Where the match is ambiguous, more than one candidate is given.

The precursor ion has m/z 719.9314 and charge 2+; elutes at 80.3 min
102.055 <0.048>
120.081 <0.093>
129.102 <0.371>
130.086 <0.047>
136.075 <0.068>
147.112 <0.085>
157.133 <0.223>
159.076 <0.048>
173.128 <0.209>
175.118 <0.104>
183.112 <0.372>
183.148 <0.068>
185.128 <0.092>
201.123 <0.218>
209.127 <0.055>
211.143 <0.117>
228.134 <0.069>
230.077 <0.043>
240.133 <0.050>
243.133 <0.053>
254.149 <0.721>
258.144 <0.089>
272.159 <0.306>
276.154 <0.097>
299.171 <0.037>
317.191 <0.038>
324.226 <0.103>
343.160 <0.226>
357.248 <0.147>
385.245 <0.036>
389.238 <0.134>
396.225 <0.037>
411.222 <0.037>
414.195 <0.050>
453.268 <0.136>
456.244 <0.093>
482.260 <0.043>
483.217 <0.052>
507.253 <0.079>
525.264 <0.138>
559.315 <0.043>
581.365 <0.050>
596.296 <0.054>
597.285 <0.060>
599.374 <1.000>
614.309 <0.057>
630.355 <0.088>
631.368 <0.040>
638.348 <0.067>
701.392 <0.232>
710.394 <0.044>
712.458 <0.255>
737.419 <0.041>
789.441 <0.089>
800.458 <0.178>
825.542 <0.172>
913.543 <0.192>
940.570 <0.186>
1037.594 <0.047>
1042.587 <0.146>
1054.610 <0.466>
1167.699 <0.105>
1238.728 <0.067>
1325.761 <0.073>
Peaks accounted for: 147.112 is y1 +K | 276.154 is y2 +E | 389.238 is y3 +L | 599.374 is y5 +PL | 712.458 is y6 +L | 825.542 is y7 +L | 940.570 is y8 +D | 1054.610 is y9 +N | 1167.699 is y10 +I | 1238.728 is y11 +A | 1325.761 is y12 +S | 201.123 is b2 +IS | 272.159 is b3 +A | 385.245 is b4 +I | 614.309 is b6 +ND | 129.102 is y1-H2O | 130.086 is y1-NH3 | 258.144 is y2-H2O | 581.365 is y5-H2O | 183.112 is b2-H2O | 254.149 is b3-H2O | 482.260 is b5-NH3 | 596.296 is b6-H2O | 597.285 is b6-NH3 | 173.128 is a2 | 357.248 is a4 | 157.133 is int AI-CO | 159.076 is int SA | 183.148 is int LP-CO | 185.128 is int AI | 211.143 is int LP | 228.134 is int IN | 230.077 is int ND | 243.133 is int LE | 299.171 is int AIN | 324.226 is int LLP | 343.160 is int IND | 414.195 is int AIND | 453.268 is int PLLE | 456.244 is int INDL | 102.055 is Imm-E
First choice: ISAINDLLPLLEK
Probability: 99%
Modified residues: none
Theoretical neutral mass: 1437.8443 Da
Intensity explained: 78%
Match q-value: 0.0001
Observed mass: 1437.848 Da
Order not shown by the fragments: P9-L10

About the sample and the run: Organism of origin: Moorella thermoacetica ATCC 39073. Experimental condition: strain: ATCC 39073; material: spores; treatment: sporulation at 55 °C; medium: meat liver agar; extract: total spore protein extract. The sample was digested using trypsin. Data were collected with HCD fragmentation on Exactive Plus.